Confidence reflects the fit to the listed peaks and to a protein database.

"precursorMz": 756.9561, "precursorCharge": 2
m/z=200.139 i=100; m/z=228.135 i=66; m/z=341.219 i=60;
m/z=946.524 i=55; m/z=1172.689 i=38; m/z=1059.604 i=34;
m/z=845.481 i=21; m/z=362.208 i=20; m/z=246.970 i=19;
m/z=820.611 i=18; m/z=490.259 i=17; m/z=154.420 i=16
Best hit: NILLITELIQNTK (prob. 99%)
Modifications: none
Theoretical neutral mass: 1511.8923 Da
Precursor mass error: +3.5 ppm
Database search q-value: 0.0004
Precursor neutral mass: 1511.898 Da
Order not shown by the fragments: N1-I2, E7-I9, N11-K13
Interpreted peaks: a2+ 200.139, b2+ 228.135, b3+ 341.219, y3+ 362.208, y4+ 490.259, y7+ 845.481, y8+ 946.524, y9+ 1059.604, y10+ 1172.689

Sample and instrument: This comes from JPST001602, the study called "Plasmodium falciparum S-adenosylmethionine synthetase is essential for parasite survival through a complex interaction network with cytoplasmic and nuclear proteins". The sample: organism: Plasmodium falciparum; strain: NF54; extract: streptavidin pull-down of biotinylated proteins; method: nanoLC-MS/MS Orbitrap Exploris 480 DDA positive mode. The enzyme used for digestion was trypsin. Fragmentation used: HCD.